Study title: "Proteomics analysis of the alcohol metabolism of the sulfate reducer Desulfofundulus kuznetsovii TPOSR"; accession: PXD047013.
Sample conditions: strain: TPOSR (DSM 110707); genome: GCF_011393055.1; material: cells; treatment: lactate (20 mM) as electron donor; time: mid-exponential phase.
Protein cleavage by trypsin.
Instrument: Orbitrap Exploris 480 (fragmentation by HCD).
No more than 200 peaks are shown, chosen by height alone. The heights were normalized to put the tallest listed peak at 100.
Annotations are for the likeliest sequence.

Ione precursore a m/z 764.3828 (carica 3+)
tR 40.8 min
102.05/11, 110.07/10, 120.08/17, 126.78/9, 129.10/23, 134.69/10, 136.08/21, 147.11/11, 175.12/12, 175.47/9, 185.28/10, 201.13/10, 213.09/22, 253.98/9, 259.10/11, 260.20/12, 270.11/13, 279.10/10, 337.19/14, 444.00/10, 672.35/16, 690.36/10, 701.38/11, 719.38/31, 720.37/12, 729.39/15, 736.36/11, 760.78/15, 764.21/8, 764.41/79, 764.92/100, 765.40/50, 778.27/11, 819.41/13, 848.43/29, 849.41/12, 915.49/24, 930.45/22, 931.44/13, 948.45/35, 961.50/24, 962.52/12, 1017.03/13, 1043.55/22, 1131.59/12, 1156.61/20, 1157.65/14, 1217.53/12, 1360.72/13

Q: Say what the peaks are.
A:
147.11 → y1
260.20 → y2
719.38 → y6
848.43 → y7
961.50 → y8
1131.59 → y10
672.35 → y12 2+
736.36 → y13 2+
1017.03 → y17 2+
259.10 → b2
948.45 → b7
1217.53 → b10
129.10 → y1-H2O
701.38 → y6-H2O
930.45 → b7-H2O
102.05 → a1
213.09 → int(PD)
270.11 → int(PDG)
136.08 → Y immonium
720.37 → y6 M+1
931.44 → b7-H2O M+1

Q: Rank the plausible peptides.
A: EELERYQPDGLLESWADLK
Confidence: 0.99
Other candidates: none in contention

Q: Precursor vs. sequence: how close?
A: The error is +6.5 ppm relative to the theoretical m/z of 764.3779.

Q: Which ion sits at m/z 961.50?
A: m/z 961.50 is y8: the last 8 residues (LESWADLK), charge 1+.

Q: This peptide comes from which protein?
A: Pyrophosphatase PpaX (SAMN02745219_03477, A0A1M6MMG3, Desulfofundulus thermosubterraneus), residues 188 to 206.

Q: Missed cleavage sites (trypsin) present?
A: 1, located after R5.